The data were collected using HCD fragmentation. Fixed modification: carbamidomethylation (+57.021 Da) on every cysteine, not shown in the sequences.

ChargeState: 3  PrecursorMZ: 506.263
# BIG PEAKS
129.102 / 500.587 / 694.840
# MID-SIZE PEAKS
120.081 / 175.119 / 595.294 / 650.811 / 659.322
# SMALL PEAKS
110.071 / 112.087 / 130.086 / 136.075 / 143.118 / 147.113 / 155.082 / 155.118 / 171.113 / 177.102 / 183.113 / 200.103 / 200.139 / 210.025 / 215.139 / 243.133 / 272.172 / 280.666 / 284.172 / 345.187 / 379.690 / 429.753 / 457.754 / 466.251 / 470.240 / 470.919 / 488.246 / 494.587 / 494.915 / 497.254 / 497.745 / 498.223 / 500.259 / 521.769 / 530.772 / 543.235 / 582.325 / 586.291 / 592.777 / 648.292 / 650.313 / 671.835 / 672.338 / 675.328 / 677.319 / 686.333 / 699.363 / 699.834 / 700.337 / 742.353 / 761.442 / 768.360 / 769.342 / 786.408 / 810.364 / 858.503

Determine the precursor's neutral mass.
The value is 1515.767 Da, the product of (m/z − 1.00728) and 3.

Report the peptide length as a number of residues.
The peptide is 12 residues long.

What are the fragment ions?
y1	175.119
y4(2+)	280.666
y5(2+)	345.187
y7(2+)	466.251
y8(2+)	530.772
y9(2+)	595.294
y10(2+)	659.322
y11(2+)	694.840
b2	200.139
b6	699.363
b11(2+)	671.835
y5-17	672.338
y8-18(2+)	521.769
y10-18(2+)	650.313
y10-17(2+)	650.811
y11-17(2+)	686.333
b2-17	183.113
precursor-18(3+)	500.259
precursor-17(3+)	500.587
internal AQ	200.103
internal EL-28	215.139
internal EL	243.133
Imm-R-17	112.087

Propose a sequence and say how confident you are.
  KAQQ[Deamidated]ELEEQTRR [0.95]

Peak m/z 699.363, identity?
m/z 699.363: b6, the first 6 residues (KAQQEL), charge 1+.

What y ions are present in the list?
y1, y4, y5, y7, y8, y9, y10 and y11.